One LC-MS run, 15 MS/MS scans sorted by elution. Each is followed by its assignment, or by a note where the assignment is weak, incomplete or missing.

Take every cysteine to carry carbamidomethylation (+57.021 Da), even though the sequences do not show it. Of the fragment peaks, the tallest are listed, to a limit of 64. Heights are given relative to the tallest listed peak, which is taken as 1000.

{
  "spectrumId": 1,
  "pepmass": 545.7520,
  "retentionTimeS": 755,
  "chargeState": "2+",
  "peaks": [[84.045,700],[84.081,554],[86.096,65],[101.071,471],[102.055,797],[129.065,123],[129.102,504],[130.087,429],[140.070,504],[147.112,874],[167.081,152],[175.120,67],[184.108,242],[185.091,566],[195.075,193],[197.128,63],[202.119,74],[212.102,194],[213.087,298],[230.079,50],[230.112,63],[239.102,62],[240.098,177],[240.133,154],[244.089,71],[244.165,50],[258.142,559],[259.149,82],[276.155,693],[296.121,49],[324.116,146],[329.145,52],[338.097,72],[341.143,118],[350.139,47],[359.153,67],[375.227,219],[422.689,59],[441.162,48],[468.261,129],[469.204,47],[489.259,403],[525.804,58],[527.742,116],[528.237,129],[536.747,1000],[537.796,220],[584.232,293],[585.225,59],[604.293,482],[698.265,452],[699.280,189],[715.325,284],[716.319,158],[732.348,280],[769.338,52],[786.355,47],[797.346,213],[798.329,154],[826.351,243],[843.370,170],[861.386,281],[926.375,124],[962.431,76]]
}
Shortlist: {"QTEQDNVEK": "99%"}
Precursor error: -4.0 ppm; Organism: Saccharomyces cerevisiae; Measured neutral mass: 1089.489 Da; Residues whose order the peaks leave open: none
Labelled peaks: 84.045 = immonium E-18, 84.081 = immonium K-17, 101.071 = a1, 102.055 = immonium E, 129.102 = y1-18, 130.087 = y1-17, 147.112 = y1, 202.119 = a2, 212.102 = b2-18, 213.087 = b2-17, 230.112 = b2, 258.142 = y2-18, 276.155 = y2, 329.145 = internal DNV, 341.143 = b3-18, 359.153 = b3, 375.227 = y3, 422.689 = y7-17^2+, 469.204 = b4-18, 489.259 = y4, 536.747 = prec-18^2+, 584.232 = b5-18, 585.225 = b5-17, 604.293 = y5, 698.265 = b6-18, 715.325 = y6-17, 732.348 = y6, 797.346 = b7-18, 798.329 = b7-17, 843.370 = y7-18, 861.386 = y7, 926.375 = b8-18, 962.431 = y8

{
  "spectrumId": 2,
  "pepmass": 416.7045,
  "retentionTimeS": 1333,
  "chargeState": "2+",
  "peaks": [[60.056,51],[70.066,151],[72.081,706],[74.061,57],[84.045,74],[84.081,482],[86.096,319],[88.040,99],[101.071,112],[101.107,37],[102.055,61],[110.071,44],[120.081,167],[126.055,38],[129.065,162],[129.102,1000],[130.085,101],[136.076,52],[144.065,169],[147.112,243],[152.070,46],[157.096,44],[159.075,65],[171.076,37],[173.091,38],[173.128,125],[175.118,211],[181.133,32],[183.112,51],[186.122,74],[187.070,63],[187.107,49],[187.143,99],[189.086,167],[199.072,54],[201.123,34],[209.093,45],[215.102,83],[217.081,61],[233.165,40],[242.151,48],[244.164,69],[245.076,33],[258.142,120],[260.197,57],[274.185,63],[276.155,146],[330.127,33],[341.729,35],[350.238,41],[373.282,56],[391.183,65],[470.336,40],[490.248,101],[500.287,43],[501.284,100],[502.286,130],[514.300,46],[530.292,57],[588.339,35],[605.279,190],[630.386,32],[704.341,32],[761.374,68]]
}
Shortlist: {"AGVDVDEK": "99%"}
Precursor error: -3.6 ppm; Organism: Saccharomyces cerevisiae; Measured neutral mass: 831.394 Da; Residues whose order the peaks leave open: none
Labelled peaks: 72.081 = immonium V, 84.045 = immonium E-18, 84.081 = immonium K-17, 88.040 = immonium D, 101.071 = a2, 101.107 = immonium K, 102.055 = immonium E, 129.065 = b2, 129.102 = y1-18, 130.085 = y1-17, 147.112 = y1, 258.142 = y2-18, 276.155 = y2, 330.127 = internal DVD, 391.183 = y3, 490.248 = y4, 605.279 = y5, 704.341 = y6, 761.374 = y7

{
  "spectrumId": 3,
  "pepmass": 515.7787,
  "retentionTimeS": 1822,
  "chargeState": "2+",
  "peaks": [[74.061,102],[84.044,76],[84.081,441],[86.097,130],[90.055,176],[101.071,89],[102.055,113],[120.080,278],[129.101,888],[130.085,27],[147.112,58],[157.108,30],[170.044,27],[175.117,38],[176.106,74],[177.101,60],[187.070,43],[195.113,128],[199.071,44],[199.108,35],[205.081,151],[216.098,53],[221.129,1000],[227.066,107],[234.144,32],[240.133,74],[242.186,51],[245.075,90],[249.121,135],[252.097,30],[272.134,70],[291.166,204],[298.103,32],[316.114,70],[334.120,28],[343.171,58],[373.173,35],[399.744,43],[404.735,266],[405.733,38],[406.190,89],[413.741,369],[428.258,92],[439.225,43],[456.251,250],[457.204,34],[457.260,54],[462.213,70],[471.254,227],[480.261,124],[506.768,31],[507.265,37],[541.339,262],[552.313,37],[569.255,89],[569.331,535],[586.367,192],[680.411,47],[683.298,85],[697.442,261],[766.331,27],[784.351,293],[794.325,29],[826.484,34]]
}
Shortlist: {"RDALLKEDA": "99%"}
Precursor error: -2.5 ppm; Organism: Saccharomyces cerevisiae; Measured neutral mass: 1029.543 Da; Residues whose order the peaks leave open: R1-D2
Labelled peaks: 84.044 = immonium E-18, 84.081 = immonium K-17, 86.097 = immonium L/I, 90.055 = y1, 102.055 = immonium E, 187.070 = y2-18, 205.081 = y2, 272.134 = b2, 316.114 = y3-18, 334.120 = y3, 343.171 = b3, 404.735 = b7-18^2+, 413.741 = b7^2+, 428.258 = a4, 439.225 = b4-17, 456.251 = b4, 462.213 = y4, 471.254 = b8^2+, 506.768 = prec-18^2+, 507.265 = prec-17^2+, 552.313 = b5-17, 569.331 = b5, 680.411 = b6-17, 697.442 = b6, 826.484 = b7

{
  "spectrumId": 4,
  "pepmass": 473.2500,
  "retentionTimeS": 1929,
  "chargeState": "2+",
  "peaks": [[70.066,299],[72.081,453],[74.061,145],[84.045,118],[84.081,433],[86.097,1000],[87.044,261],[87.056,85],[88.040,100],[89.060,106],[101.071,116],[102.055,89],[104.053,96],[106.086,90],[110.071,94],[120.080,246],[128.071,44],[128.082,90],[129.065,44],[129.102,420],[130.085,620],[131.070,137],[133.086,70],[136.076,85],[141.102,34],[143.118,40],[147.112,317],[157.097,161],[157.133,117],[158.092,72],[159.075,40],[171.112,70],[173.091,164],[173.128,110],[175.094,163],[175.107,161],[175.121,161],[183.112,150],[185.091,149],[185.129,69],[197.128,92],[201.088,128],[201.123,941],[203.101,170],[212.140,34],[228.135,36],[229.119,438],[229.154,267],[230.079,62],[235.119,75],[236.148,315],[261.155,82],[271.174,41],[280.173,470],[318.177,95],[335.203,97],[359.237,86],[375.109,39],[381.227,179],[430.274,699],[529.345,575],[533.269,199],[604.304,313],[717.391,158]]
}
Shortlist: {"DLLASQGNK": "90%"}
Precursor error: -7.7 ppm; Organism: Saccharomyces cerevisiae; Measured neutral mass: 944.485 Da; Residues whose order the peaks leave open: D1-L2, S5-Q6
Labelled peaks: 84.045 = immonium Q-17, 84.081 = immonium K-17, 86.097 = immonium L/I, 87.056 = immonium N, 88.040 = a1, 101.071 = immonium Q, 129.102 = y1-18, 130.085 = y1-17, 147.112 = y1, 201.123 = a2, 229.119 = b2, 261.155 = y2, 318.177 = y3, 533.269 = y5, 604.304 = y6, 717.391 = y7

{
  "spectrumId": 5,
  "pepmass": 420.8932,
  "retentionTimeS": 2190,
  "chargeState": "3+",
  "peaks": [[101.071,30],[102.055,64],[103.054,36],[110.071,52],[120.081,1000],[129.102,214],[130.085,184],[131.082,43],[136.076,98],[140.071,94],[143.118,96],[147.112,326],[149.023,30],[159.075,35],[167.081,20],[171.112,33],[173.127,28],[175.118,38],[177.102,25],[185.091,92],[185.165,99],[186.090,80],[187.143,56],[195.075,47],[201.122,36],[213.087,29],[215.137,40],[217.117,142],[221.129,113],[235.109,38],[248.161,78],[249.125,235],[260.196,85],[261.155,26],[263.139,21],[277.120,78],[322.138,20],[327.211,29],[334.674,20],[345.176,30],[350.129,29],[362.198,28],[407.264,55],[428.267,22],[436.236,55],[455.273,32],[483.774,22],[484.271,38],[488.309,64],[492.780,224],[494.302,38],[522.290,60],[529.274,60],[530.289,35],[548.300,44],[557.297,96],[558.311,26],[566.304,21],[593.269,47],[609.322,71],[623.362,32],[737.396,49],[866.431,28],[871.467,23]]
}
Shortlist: {"FELGRQPANTK": "99%"}
Precursor error: -3.5 ppm; Organism: Saccharomyces cerevisiae; Measured neutral mass: 1259.658 Da; Residues whose order the peaks leave open: G4-Q6, P7-A8
Labelled peaks: 101.071 = immonium Q, 102.055 = immonium E, 120.081 = immonium F, 129.102 = y1-18, 130.085 = y1-17, 143.118 = internal LG-28, 147.112 = y1, 171.112 = internal LG, 248.161 = y2, 249.125 = a2, 277.120 = b2, 327.211 = internal LGR, 345.176 = y3-17, 362.198 = y3, 436.236 = y8^2+, 483.774 = y9-18^2+, 484.271 = y9-17^2+, 492.780 = y9^2+, 530.289 = y5, 548.300 = y10-18^2+, 557.297 = y10^2+, 871.467 = y8

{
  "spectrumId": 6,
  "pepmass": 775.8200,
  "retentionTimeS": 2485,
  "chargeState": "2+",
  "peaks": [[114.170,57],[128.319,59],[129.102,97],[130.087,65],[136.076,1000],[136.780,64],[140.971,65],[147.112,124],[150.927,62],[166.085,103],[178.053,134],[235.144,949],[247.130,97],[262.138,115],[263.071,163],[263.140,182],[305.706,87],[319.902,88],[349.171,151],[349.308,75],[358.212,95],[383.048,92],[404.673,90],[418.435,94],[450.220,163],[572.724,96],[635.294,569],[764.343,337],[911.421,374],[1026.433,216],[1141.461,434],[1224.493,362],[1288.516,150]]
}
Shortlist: {"YVM(ox)DDFEGQTSDK": "99%"}
Precursor error: +0.8 ppm; Organism: Saccharomyces cerevisiae; Measured neutral mass: 1549.625 Da; Residues whose order the peaks leave open: Y1-V2, G8-Q9
Labelled peaks: 129.102 = y1-18, 130.087 = y1-17, 136.076 = immonium Y, 147.112 = y1, 235.144 = a2, 262.138 = y2, 263.071 = internal M(ox)D, 263.140 = b2, 349.171 = y3, 450.220 = y4, 635.294 = y6, 764.343 = y7, 911.421 = y8, 1026.433 = y9, 1141.461 = y10, 1224.493 = y11-64, 1288.516 = y11

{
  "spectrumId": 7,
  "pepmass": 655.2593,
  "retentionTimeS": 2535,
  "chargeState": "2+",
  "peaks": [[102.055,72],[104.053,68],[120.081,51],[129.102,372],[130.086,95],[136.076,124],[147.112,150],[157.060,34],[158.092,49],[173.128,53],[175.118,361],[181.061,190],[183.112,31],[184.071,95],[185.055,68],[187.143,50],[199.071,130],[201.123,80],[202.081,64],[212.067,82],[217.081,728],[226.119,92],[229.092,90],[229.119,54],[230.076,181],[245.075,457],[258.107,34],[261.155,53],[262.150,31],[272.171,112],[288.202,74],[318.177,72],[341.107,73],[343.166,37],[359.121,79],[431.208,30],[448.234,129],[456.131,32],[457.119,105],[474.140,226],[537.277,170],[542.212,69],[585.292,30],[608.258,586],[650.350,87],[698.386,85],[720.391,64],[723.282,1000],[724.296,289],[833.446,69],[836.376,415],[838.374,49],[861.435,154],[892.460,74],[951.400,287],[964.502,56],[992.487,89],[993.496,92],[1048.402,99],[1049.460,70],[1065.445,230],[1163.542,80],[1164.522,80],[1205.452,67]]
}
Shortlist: {"DENDIDCCIR": "99%"}
Precursor error: -2.6 ppm; Organism: Saccharomyces cerevisiae; Measured neutral mass: 1308.504 Da; Residues whose order the peaks leave open: D1-E2
Labelled peaks: 102.055 = immonium E, 158.092 = y1-17, 175.118 = y1, 201.123 = internal DI-28, 202.081 = internal ND-28, 217.081 = a2, 229.119 = internal DI, 230.076 = internal ND, 245.075 = b2, 288.202 = y2, 341.107 = b3-18, 359.121 = b3, 431.208 = y3-17, 448.234 = y3, 456.131 = b4-18, 457.119 = b4-17, 474.140 = b4, 608.258 = y4, 723.282 = y5, 836.376 = y6, 951.400 = y7, 1048.402 = y8-17, 1065.445 = y8

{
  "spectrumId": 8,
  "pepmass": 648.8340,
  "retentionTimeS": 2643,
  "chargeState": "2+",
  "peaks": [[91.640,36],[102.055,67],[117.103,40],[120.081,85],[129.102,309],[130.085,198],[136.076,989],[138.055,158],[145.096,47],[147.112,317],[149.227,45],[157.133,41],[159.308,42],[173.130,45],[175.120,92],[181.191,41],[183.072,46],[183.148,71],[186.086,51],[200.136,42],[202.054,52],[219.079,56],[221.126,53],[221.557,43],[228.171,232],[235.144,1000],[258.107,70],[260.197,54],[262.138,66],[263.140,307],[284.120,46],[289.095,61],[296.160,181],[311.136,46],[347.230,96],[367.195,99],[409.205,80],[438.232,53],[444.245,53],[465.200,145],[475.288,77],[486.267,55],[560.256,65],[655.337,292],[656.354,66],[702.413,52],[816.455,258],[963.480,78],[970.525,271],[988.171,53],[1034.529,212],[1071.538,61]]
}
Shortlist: {"YVAM(ox)NNIQSIK": "99%"}
Precursor error: -0.7 ppm; Organism: Saccharomyces cerevisiae; Measured neutral mass: 1295.653 Da; Residues whose order the peaks leave open: Y1-V2, N6-I7
Labelled peaks: 129.102 = y1-18, 130.085 = y1-17, 136.076 = immonium Y, 147.112 = y1, 219.079 = internal AM(ox), 235.144 = a2, 260.197 = y2, 263.140 = b2, 347.230 = y3, 475.288 = y4, 702.413 = y6, 816.455 = y7, 963.480 = y8, 970.525 = y9-64, 1034.529 = y9

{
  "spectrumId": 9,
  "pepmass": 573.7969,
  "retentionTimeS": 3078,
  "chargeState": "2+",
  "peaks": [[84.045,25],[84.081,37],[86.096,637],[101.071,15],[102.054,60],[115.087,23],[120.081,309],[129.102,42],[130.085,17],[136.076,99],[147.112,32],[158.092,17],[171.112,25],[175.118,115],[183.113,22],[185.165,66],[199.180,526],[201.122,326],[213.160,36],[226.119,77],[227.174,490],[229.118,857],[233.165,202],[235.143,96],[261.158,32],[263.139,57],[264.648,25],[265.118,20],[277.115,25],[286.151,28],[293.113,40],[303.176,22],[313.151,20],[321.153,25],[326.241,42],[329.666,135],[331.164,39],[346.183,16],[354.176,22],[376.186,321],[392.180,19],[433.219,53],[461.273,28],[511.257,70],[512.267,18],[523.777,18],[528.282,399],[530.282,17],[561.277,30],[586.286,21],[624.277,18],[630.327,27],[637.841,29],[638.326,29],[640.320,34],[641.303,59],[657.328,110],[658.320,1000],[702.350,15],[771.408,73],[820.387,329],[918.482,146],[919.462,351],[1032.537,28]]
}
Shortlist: {"VEFIPQSGNR": "99%"}
Precursor error: -3.2 ppm; Organism: Saccharomyces cerevisiae; Measured neutral mass: 1145.579 Da; Residues whose order the peaks leave open: V1-E2, G8-N9
Labelled peaks: 84.045 = immonium E-18, 86.096 = immonium L/I, 101.071 = immonium Q, 102.054 = immonium E, 120.081 = immonium F, 158.092 = y1-17, 175.118 = y1, 201.122 = a2, 226.119 = internal PQ, 229.118 = b2, 233.165 = internal FI-28, 261.158 = internal FI, 313.151 = internal PQS, 321.153 = y6-17^2+, 329.666 = y6^2+, 346.183 = y3, 376.186 = b3, 433.219 = y4, 561.277 = y5, 640.320 = y6-18, 641.303 = y6-17, 658.320 = y6, 771.408 = y7, 918.482 = y8

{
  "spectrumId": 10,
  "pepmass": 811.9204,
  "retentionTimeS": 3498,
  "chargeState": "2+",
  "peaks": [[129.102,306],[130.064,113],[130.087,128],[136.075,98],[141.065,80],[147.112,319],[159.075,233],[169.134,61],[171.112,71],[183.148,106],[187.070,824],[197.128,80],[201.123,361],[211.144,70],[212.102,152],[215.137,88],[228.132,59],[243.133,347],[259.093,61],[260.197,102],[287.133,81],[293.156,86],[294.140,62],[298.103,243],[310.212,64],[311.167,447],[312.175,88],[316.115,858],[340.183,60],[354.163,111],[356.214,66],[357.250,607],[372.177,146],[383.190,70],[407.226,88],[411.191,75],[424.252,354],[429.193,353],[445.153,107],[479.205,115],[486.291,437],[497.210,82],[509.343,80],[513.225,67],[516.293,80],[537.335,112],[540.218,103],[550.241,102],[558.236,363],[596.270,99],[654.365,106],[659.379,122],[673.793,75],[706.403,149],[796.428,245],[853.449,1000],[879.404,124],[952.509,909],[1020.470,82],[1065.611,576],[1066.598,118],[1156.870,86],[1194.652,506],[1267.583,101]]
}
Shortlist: {"GEELEIVGHNSTPLK": "99%"}
Precursor error: -3.0 ppm; Organism: Saccharomyces cerevisiae; Measured neutral mass: 1621.826 Da; Residues whose order the peaks leave open: G1-E2, N10-T12
Labelled peaks: 129.102 = y1-18, 130.087 = y1-17, 147.112 = y1, 159.075 = a2, 183.148 = internal PL-28, 187.070 = b2, 211.144 = internal PL, 215.137 = internal EL-28, 243.133 = internal EL, 259.093 = internal EE, 260.197 = y2, 298.103 = b3-18, 316.115 = b3, 354.163 = internal EEL-18, 356.214 = internal LEI, 357.250 = y3, 372.177 = internal EEL, 411.191 = b4-18, 429.193 = b4, 558.236 = b5, 654.365 = y12^2+, 659.379 = y6, 796.428 = y7, 853.449 = y8, 952.509 = y9, 1065.611 = y10, 1194.652 = y11

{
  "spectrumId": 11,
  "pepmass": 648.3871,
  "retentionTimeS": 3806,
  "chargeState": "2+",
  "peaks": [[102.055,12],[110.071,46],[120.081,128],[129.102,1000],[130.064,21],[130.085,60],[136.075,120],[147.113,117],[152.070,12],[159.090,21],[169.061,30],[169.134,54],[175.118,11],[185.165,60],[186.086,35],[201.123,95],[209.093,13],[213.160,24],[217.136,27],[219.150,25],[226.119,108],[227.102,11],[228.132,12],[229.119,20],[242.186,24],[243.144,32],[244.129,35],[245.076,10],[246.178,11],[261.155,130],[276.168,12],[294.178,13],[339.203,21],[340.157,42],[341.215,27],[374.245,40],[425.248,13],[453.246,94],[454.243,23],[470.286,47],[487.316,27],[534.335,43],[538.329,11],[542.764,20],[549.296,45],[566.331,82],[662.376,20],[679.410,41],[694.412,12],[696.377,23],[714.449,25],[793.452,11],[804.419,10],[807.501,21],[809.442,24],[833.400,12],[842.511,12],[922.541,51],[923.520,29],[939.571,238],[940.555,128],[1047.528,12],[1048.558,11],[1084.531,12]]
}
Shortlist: {"DLKPQNLLINK": "99%"}
Precursor error: -1.0 ppm; Measured neutral mass: 1294.760 Da; Residues whose order the peaks leave open: D1-L2
Labelled peaks: 129.102 = y1-18, 130.085 = y1-17, 147.113 = y1, 201.123 = a2, 229.119 = b2, 243.144 = y2-18, 244.129 = y2-17, 261.155 = y2, 339.203 = b3-18, 374.245 = y3, 453.246 = internal PQNL, 470.286 = y8^2+, 487.316 = y4, 534.335 = y9^2+, 566.331 = b10-18^2+, 679.410 = internal PQNLLI, 696.377 = b6, 714.449 = y6, 809.442 = b7, 842.511 = y7, 922.541 = b8, 939.571 = y8

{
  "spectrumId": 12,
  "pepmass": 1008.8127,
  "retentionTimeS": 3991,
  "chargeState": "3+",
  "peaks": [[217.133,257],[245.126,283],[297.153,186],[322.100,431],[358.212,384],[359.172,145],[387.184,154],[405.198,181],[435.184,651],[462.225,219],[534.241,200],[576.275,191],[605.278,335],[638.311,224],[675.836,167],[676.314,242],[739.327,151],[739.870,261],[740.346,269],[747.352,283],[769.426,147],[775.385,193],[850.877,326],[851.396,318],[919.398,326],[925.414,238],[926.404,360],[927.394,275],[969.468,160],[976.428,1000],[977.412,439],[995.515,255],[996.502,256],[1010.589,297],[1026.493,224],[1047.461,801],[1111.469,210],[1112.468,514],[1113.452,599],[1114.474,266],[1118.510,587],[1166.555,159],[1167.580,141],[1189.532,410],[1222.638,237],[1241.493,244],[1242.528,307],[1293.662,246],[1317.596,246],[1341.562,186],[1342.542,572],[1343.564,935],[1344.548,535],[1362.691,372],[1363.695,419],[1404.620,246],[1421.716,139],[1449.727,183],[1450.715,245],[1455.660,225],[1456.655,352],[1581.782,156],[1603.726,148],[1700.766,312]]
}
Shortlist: {"EILSGFHNAGPVAGAGAASGAAAAGGDAAAEEEK": "99%"}
Precursor error: -1.9 ppm; Organism: Saccharomyces cerevisiae; Measured neutral mass: 3023.416 Da; Residues whose order the peaks leave open: E1-A9, P11-V12, G20-A21, G26-D27, E32-K34
Labelled peaks: 387.184 = y3-18, 405.198 = y3, 534.241 = y4, 605.278 = y5, 675.836 = b14^2+, 676.314 = y6, 739.870 = b16^2+, 747.352 = y7, 775.385 = b17^2+, 919.398 = y9, 969.468 = b9, 976.428 = y10, 1026.493 = b10, 1047.461 = y11, 1118.510 = y12, 1166.555 = b28-17^2+, 1189.532 = y13, 1222.638 = b12, 1293.662 = b13, 1317.596 = y15, 1404.620 = y16, 1421.716 = b15, 1603.726 = y19

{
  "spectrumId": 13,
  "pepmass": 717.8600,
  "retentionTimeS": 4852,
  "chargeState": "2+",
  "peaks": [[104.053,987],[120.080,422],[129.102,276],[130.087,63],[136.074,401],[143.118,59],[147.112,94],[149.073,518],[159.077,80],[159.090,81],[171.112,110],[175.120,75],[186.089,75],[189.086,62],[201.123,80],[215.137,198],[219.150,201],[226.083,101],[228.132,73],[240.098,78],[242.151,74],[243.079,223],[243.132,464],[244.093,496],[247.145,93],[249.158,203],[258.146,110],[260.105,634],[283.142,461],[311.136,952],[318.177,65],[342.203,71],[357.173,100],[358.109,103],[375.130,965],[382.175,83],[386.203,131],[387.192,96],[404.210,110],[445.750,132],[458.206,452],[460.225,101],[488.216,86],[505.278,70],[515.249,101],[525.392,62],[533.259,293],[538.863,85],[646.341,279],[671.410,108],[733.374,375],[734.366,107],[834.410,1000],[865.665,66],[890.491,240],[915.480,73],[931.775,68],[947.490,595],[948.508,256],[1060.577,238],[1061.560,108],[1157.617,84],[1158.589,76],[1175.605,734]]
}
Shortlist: {"MQDLLTSLEQEK": "99%"}
Precursor error: -1.2 ppm; Organism: Saccharomyces cerevisiae; Measured neutral mass: 1433.705 Da; Residues whose order the peaks leave open: M1-Q2, Q10-E11
Labelled peaks: 104.053 = immonium M, 129.102 = y1-18, 130.087 = y1-17, 147.112 = y1, 189.086 = internal TS, 201.123 = internal SL, 215.137 = internal LT, 243.079 = b2-17, 243.132 = internal LE, 244.093 = internal QD, 258.146 = y2-18, 260.105 = b2, 357.173 = internal QDL, 358.109 = b3-17, 375.130 = b3, 386.203 = y3-18, 387.192 = y3-17, 404.210 = y3, 488.216 = b4, 515.249 = y4-18, 533.259 = y4, 646.341 = y5, 733.374 = y6, 834.410 = y7, 947.490 = y8, 1060.577 = y9, 1157.617 = y10-18, 1158.589 = y10-17, 1175.605 = y10

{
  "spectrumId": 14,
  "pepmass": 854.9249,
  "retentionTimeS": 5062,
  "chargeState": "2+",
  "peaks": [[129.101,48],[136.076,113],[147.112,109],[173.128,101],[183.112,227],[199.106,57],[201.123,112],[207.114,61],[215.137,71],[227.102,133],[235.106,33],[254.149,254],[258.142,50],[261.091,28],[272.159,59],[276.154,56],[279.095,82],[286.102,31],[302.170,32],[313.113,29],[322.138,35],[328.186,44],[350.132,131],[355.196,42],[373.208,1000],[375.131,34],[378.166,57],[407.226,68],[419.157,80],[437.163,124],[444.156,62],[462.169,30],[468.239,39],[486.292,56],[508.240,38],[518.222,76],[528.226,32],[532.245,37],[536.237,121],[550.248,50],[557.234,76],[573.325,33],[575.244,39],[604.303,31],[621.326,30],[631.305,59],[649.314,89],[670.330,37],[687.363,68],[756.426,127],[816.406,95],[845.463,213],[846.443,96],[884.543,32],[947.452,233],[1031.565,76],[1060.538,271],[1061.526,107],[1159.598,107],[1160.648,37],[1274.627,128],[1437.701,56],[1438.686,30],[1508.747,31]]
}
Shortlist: {"ISAYDVIMENSIPEK": "99%"}
Precursor error: -2.2 ppm; Organism: Saccharomyces cerevisiae; Measured neutral mass: 1707.835 Da; Residues whose order the peaks leave open: I1-S2
Labelled peaks: 129.101 = y1-18, 136.076 = immonium Y, 147.112 = y1, 173.128 = a2, 183.112 = b2-18, 199.106 = internal PE-28, 201.123 = b2, 207.114 = internal AY-28, 227.102 = internal PE, 235.106 = internal AY, 254.149 = b3-18, 258.142 = y2-18, 261.091 = internal ME, 272.159 = b3, 276.154 = y2, 279.095 = internal YD, 322.138 = internal SAY, 328.186 = internal DVI, 350.132 = internal AYD, 355.196 = y3-18, 373.208 = y3, 375.131 = internal MEN, 378.166 = internal YDV, 437.163 = internal SAYD, 486.292 = y4, 532.245 = b5-18, 550.248 = b5, 573.325 = y5, 621.326 = a6, 631.305 = b6-18, 649.314 = b6, 670.330 = y6-17, 687.363 = y6, 816.406 = y7, 947.452 = y8, 1060.538 = y9, 1159.598 = y10, 1274.627 = y11, 1437.701 = y12, 1508.747 = y13

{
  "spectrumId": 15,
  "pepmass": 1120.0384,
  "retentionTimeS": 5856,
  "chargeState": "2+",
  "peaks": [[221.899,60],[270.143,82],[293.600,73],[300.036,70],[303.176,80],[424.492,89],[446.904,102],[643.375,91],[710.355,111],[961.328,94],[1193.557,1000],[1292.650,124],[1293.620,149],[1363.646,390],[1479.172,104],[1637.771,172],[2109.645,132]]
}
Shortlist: {"SSITDVCLAVPVWYSEEQR": "60%"}
Measured neutral mass: 2238.062 Da
Labelled peaks: 270.143 = b3-18, 303.176 = y2, 1193.557 = y9, 1292.650 = y10, 1363.646 = y11

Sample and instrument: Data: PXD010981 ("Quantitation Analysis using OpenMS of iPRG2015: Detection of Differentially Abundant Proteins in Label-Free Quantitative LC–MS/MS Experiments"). organism=Saccharomyces cerevisiae. Benchmark study testing how statistical analysis affects the detection of differentially abundant proteins in label-free LC-MS/MS. Four samples with a constant yeast tryptic digest background were spiked with six proteins at different known amounts, and each sample was analysed in three acquisitions. This project holds the OpenMS analysis exported to mzTab. Yeast tryptic digest (200 ng) spiked with six protein digests; reduced, iodoacetamide-alkylated, trypsin digested; 110 min C18 nanoLC gradient on Easy-nLC 1000; Q Exactive DDA top-10 HCD, profile mode. Sample details: strain: S288c (ATCC 204508); material: tryptic digest of whole cells with spiked-in protein digests; spike-in mixture: sample 1. The proteins underwent trypsin digestion. Fragmentation by HCD; spectra measured on Q Exactive.